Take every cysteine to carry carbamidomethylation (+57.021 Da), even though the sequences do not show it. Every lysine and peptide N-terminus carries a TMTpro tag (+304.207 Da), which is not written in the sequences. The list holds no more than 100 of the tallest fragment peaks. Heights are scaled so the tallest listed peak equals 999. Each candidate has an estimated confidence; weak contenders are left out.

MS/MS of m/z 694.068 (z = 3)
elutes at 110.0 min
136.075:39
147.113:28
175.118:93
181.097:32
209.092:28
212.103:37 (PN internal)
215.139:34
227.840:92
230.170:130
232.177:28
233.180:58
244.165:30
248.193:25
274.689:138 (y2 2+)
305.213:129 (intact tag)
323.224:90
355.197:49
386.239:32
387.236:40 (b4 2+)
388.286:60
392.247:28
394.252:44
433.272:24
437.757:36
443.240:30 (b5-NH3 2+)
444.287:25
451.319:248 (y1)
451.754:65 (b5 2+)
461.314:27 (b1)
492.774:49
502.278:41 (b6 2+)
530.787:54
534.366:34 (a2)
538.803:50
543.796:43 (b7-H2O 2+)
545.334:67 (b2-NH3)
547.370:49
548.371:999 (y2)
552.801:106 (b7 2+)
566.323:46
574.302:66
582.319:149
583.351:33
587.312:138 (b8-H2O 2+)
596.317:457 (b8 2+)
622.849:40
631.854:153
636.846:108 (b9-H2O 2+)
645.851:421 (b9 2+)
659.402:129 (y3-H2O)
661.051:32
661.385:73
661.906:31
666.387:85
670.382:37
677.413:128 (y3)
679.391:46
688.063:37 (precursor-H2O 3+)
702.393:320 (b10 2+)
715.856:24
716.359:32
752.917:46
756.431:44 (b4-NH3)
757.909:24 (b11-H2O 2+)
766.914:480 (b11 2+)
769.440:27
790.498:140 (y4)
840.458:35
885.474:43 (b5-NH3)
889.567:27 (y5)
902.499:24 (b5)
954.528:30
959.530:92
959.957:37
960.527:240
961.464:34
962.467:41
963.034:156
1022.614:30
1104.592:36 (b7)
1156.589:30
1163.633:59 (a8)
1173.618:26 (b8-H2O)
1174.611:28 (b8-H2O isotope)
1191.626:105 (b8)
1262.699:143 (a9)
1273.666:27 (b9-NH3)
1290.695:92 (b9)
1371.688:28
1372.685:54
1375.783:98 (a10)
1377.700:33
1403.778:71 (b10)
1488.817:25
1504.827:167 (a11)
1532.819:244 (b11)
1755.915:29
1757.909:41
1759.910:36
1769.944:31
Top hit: RTPNETTSVLEPK
Match probability: 99%
Not ruled out: -
Modified residues: only the fixed ones; Calculated mass: 2079.1821 Da; Explained intensity: 64%; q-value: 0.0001; Protein match: Arginine/serine-rich protein PNISR (PNISR, Q8TF01); Organism: Homo sapiens; Order taken from the database: T2-N4

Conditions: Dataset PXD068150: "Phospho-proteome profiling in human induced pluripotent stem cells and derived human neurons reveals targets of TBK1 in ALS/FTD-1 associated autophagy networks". The material is from Homo sapiens. Conditions of this sample: method: TMTpro 18-plex, Orbitrap HCD MS2. Digest: trypsin. Frag. method: HCD.